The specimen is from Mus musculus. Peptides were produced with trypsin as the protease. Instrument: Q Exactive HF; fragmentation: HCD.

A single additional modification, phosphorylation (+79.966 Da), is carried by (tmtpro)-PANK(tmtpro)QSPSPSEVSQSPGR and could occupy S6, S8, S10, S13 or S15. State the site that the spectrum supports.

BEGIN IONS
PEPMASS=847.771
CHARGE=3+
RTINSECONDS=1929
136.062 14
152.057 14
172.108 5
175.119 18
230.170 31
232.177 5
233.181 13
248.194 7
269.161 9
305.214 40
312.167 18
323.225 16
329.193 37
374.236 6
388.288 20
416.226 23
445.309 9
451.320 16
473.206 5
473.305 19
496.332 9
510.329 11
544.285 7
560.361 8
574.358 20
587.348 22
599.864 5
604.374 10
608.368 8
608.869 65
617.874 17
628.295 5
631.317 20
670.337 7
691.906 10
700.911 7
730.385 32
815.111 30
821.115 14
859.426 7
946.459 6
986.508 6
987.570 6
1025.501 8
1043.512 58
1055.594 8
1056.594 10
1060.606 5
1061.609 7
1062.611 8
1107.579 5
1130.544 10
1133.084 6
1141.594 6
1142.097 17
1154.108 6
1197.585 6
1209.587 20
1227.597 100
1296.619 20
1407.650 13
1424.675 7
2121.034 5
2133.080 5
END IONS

Localized to S6: (tmtpro)-PANK(tmtpro)QS(ph)PSPSEVSQSPGR. y(11) at 1130.544 and y(12) at 1227.597: consistent with S6, not with S8. When tested against y(10) at 1043.512, y(11) at 1130.544 and y(12) at 1227.597, the placement at S6 holds and the placement at S10 does not. On the basis of y(7) at 730.385, y(10) at 1043.512 and y(12) at 1227.597, the site that fits is S6, not S13.

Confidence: 0.98
Fragment annotation:
m/z 175.119: y(1)
m/z 305.214: intact tag
m/z 312.167: y(3)-NH3
m/z 329.193: y(3)
m/z 416.226: y(4)
m/z 445.309: a(2)
m/z 473.305: b(2)
m/z 510.329: b(4)(2+)
m/z 544.285: y(5)
m/z 574.358: b(5)(2+)
m/z 587.348: b(3)
m/z 608.869: b(6)-H3PO4(2+)
m/z 628.295: int(PSEVSQ)
m/z 631.317: y(6)
m/z 700.911: b(8)-H3PO4(2+)
m/z 730.385: y(7)
m/z 815.111: p-H3PO4(3+)
m/z 859.426: y(8)
m/z 946.459: y(9)
m/z 1025.501: y(10)-H2O
m/z 1043.512: y(10)
m/z 1130.544: y(11)
m/z 1209.587: y(12)-H2O
m/z 1227.597: y(12)
m/z 1296.619: y(13)-H3PO4
m/z 1424.675: y(14)-H3PO4